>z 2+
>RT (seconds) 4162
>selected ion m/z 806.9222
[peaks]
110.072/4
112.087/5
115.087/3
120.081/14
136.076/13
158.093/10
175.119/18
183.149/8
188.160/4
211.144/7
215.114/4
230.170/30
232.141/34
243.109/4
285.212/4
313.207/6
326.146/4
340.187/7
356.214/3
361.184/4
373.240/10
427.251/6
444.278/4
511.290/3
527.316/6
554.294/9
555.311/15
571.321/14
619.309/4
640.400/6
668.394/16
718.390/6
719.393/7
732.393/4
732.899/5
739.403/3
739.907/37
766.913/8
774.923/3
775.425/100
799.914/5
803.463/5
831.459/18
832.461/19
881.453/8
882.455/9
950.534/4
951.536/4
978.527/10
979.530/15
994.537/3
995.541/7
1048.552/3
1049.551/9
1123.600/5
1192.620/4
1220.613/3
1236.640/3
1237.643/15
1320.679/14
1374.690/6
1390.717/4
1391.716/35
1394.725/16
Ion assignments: 112.087 [imm(R-NH3)], 120.081 [imm(F)], 136.076 [imm(Y)], 158.093 [y(1)-NH3], 175.119 [y(1)], 215.114 [y(2)-NH3], 230.170 [intact tag], 232.141 [y(2)], 340.187 [PLE internal], 361.184 [y(3)], 427.251 [b(2)-CH4SO], 554.294 [y(5)-NH3], 555.311 [b(3)-CH4SO], 571.321 [y(5)], 619.309 [b(3)], 668.394 [b(4)-CH4SO], 718.390 [y(6)], 732.393 [b(4)], 774.923 [parent-CH4SO^2+], 831.459 [b(5)-CH4SO], 832.461 [b(5)-CH4SO isotope], 881.453 [y(7)], 978.527 [b(6)-CH4SO], 994.537 [y(8)], 1236.640 [y(10)]
Rank 1: [TMT6plex]-M[Oxidation]NQLYFPLEGR (confidence 0.99)
Chemical formula: C70[13C]4H114N17[15N]O20S | Error: +1.0 ppm | Cleavages seen: 8 of 10 | Protein: GH07821p (mRpS22, Q9VAY9) | Residues: 165-175 | Precursor neutral mass: 1611.830 Da

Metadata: Source species: Drosophila melanogaster. The sample: extract: iPOND streptavidin pull-down of EdU-labelled nascent chromatin; multiplexed conditions: EdU pulse and thymidine chase replicates. Proteins were digested with trypsin. Which fragmentation method? HCD.